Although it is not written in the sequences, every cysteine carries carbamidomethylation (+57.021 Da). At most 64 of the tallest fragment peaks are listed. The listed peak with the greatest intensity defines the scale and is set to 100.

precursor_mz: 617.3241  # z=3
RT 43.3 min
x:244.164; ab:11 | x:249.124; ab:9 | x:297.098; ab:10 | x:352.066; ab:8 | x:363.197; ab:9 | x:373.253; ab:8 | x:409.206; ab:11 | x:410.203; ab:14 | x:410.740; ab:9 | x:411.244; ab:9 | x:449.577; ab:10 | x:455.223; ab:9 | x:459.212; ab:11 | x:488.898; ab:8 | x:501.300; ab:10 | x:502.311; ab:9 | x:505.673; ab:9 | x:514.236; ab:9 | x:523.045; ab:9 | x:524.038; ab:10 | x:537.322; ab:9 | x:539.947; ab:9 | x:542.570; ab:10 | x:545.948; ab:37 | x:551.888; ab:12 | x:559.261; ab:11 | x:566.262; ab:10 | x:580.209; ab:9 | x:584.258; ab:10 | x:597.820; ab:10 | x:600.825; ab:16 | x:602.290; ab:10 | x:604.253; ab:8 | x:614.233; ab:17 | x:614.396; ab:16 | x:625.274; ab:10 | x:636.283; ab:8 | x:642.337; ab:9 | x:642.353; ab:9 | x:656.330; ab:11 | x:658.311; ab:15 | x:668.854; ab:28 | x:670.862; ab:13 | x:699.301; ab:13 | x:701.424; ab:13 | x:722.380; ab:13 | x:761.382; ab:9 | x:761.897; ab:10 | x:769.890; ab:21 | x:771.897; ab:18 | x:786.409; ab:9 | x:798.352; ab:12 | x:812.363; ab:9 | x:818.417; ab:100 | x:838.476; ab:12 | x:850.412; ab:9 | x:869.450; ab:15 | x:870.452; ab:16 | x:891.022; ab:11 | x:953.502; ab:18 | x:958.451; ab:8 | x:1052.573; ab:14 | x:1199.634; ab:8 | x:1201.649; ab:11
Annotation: 373.25 -> y3, 614.40 -> y5, 701.42 -> y6, 838.48 -> y7, 953.50 -> y8, 1052.57 -> y9, 1199.63 -> y10, 668.85 -> y11++, 769.89 -> y13++, 818.42 -> y14++, 545.95 -> y14+++, 410.74 -> y7-H2O++, 761.38 -> y13-NH3++, 566.26 -> b10-H2O++, 584.26 -> int. PAMHF, 411.24 -> y7-H2O++ isotope
Hits:
  TLPAMHFVDHSLQVVR (prob. 99%)
Mods: none
Elemental formula: C83H132N24O22S
Calculated monoisotopic mass: 1848.9669 Da
Share of listed intensity explained: 38%
Cleavages seen: 10 of 15
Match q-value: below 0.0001
Precursor neutral mass: 1848.950 Da

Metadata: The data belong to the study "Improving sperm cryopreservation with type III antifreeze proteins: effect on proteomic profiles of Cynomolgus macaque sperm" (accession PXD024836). Conditions of this sample: organism: Macaca fascicularis; material: sperm. Digested with trypsin. Spectra from timsTOF Pro.